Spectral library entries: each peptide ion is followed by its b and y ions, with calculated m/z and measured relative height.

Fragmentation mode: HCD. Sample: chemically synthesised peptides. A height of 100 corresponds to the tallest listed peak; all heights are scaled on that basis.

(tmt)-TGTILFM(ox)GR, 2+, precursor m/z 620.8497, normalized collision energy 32
175.119 30 y1
232.140 17 y2
331.218 28 b1
379.176 1 y3
388.239 10 b2
489.287 28 b3
526.244 3 y4
602.371 73 b4
639.328 5 y5
715.455 100 b5
752.412 4 y6
853.460 2 y7
862.524 47 b6
910.482 11 y8
1009.559 6 b7
1066.580 5 b8

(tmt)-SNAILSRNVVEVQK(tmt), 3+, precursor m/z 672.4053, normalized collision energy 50
317.202 24 b1
376.276 63 y1
431.245 47 b2
486.295 9 b7 2+
502.282 100 b3
504.334 24 y2
543.317 12 b8 2+
592.851 4 b9 2+
603.403 11 y3
615.366 86 b4
642.385 4 b10 2+
706.907 4 b11 2+
728.450 30 b5
732.445 11 y4
815.482 14 b6
831.514 9 y5
971.584 3 b7

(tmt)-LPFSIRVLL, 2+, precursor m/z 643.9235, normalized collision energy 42
132.102 2 y1
245.186 6 y2
343.254 75 b1
344.254 7 y3
440.307 3 b2
472.300 30 b6 2+
472.800 10 y8 2+
500.355 8 y4
521.834 5 b7 2+
587.375 64 b3
613.440 4 y5
674.407 46 b4
700.472 9 y6
787.492 10 b5
847.540 8 y7
944.593 100 y8

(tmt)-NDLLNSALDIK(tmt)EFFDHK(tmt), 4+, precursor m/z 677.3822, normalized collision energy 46
257.171 7 y2 2+
314.684 2 y3 2+
344.213 7 b1
376.276 29 y1
459.240 100 b2
513.335 40 y2
572.324 71 b3
628.362 7 y3
685.408 35 b4
704.903 3 y7 2+
761.445 4 y8 2+
775.430 5 y4
799.451 14 b5
818.959 2 y9 2+
828.490 3 b11 2+
875.501 1 y10 2+
886.483 6 b6
922.498 4 y5
957.520 3 b7
1051.541 2 y6
1185.631 3 b9

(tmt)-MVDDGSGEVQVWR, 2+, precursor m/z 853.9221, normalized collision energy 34
175.119 58 y1
361.211 92 b1
460.279 42 b2
575.306 83 b3
687.394 33 y5
690.333 100 b4
747.354 8 b5
834.386 17 b6
873.458 8 y7
891.408 8 b7
1017.511 100 y9
1020.451 42 b8
1119.519 17 b9
1132.538 42 y10
1247.578 33 b10
1346.646 33 b11

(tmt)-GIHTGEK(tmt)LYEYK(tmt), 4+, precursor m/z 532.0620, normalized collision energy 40
269.171 33 b3 2+
270.173 2 y2 2+
287.192 31 b1
319.695 15 b4 2+
348.206 11 b5 2+
376.276 45 y1
394.573 31 b7 3+
400.276 100 b2
412.727 20 b6 2+
432.268 8 b8 3+
529.636 1 b10 3+
537.335 26 b3
539.339 56 y2
591.356 8 b7 2+
638.382 2 b4
647.898 4 b8 2+
651.397 13 y6 2+
668.382 41 y3
695.404 2 b5
715.918 6 y7 2+
729.429 2 b9 2+
744.429 23 y8 2+
793.951 2 b10 2+
794.953 14 y9 2+
824.446 5 b6
831.445 31 y4
875.482 1 b11 2+
944.529 9 y5

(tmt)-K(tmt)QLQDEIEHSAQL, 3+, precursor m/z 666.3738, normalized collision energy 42
132.102 3 y1
260.160 2 y2
294.218 4 b1 2+
358.247 11 b2 2+
414.789 8 b3 2+
478.818 12 b4 2+
536.332 77 b5 2+
600.853 100 b6 2+
657.395 27 b7 2+
715.487 3 b2
721.916 38 b8 2+
828.571 2 b3
956.629 1 b4
1071.656 4 b5
1200.699 4 b6
1313.783 1 b7
1442.826 1 b8

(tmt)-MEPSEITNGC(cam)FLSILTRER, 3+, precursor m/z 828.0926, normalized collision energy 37
175.119 47 y1
281.159 2 y4 2+
304.162 9 y2
337.701 2 y5 2+
361.211 35 b1
394.243 4 y6 2+
437.759 7 y7 2+
460.263 3 y3
490.253 71 b2
494.301 7 y8 2+
561.310 5 y4
567.835 5 y9 2+
587.306 7 b3
647.850 3 y10 2+
674.338 18 b4
676.361 12 y11 2+
733.383 8 y12 2+
783.906 7 y13 2+
787.478 7 y6
803.381 100 b5
840.448 15 y14 2+
874.510 17 y7
904.970 4 y15 2+
916.465 47 b6
948.486 4 y16 2+
987.595 8 y8
997.012 38 y17 2+
1017.512 19 b7
1061.533 9 y18 2+
1131.555 8 b8
1134.663 5 y9
1154.579 11 b18 2+
1188.577 13 b9
1294.694 2 y10
1348.607 7 b10
1351.715 4 y11
1465.758 3 y12

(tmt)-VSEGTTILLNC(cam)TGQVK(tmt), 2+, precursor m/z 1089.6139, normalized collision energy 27
329.239 65 b1
376.276 100 y1
416.271 14 b2
475.344 35 y2
545.313 46 b3
602.335 14 b4
603.403 14 y3
660.424 31 y4
703.382 36 b5
761.472 28 y5
804.430 53 b6
917.514 86 b7
921.503 46 y6
925.498 6 y15 2+
1030.598 92 b8
1035.545 91 y7
1143.682 62 b9
1148.630 78 y8
1257.725 32 b10
1261.714 95 y9
1374.798 23 y10
1417.756 15 b11
1475.845 25 y11
1518.803 9 b12
1575.825 10 b13
1576.893 8 y12
1633.914 32 y13
1703.884 19 b14
1762.957 8 y14
1802.952 24 b15
1849.989 29 y15

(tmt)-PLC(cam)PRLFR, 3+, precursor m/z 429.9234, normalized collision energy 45
175.119 100 y1
322.187 13 y2
327.223 7 b1
344.716 4 y5 2+
427.249 5 b5 2+
435.271 16 y3
440.307 36 b2
481.274 4 y7 2+
557.326 5 b7 2+
600.338 9 b3
688.425 2 y5

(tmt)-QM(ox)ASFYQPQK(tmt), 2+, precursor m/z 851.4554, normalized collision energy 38
358.229 40 b1
376.276 41 y1
504.334 8 y2
505.264 5 b2
576.301 3 b3
599.327 18 y8 2+
601.387 100 y3
663.333 4 b4
729.446 8 y4
810.402 5 b5
892.509 7 y5
973.465 3 b6
1039.577 7 y6
1101.524 3 b7
1126.609 3 y7
1197.646 2 y8

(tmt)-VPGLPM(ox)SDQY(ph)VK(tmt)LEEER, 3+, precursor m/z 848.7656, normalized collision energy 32
175.119 16 y1
304.162 18 y2
329.239 100 b1
426.291 1 b2
433.204 8 y3
483.313 3 b3
516.798 3 y6 2+
562.247 4 y4
566.332 2 y7 2+
596.397 22 b4
675.331 3 y5
687.847 2 y8 2+
751.876 12 y9 2+
809.390 5 y10 2+
840.485 3 b6
852.906 5 y11 2+
935.483 2 b12 2+
974.950 8 y13 2+
992.025 1 b13 2+
1032.589 1 y6
1042.544 5 b8
1056.546 1 b14 2+
1108.529 21 y16 2+
1131.657 1 y7
1185.589 3 b16 2+